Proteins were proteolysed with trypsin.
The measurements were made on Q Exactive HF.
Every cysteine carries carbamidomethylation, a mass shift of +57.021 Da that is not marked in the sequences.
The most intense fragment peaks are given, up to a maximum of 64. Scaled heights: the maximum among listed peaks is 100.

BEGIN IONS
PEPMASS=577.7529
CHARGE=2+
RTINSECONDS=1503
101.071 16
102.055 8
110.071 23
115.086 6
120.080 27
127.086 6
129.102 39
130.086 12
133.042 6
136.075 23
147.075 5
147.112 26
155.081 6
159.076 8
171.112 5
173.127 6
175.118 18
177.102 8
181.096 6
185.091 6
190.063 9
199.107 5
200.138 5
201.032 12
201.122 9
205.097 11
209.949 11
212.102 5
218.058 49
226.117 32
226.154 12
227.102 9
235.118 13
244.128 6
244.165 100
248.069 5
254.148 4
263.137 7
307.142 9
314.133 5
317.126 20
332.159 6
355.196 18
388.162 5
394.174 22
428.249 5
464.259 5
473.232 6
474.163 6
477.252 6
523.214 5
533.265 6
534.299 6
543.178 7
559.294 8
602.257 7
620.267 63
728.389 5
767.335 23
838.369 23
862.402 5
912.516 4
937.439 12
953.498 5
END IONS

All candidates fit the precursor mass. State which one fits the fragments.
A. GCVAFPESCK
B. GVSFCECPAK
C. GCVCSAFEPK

A, namely GCVAFPESCK. A count of matched b and y ions gives 11 for A, 2 for B and 6 for C.

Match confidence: 99%
Annotation: 147.112 y1, 307.142 y2, 394.174 y3, 523.214 y4, 620.267 y5, 767.335 y6, 838.369 y7, 937.439 y8, 218.058 b2, 317.126 b3, 388.162 b4, 129.102 y1-H2O, 130.086 y1-NH3, 602.257 y5-H2O, 190.063 a2, 314.133 internal PES, 474.163 internal PESC, 102.055 imm(E), 120.080 imm(F), 133.042 imm(C(cam))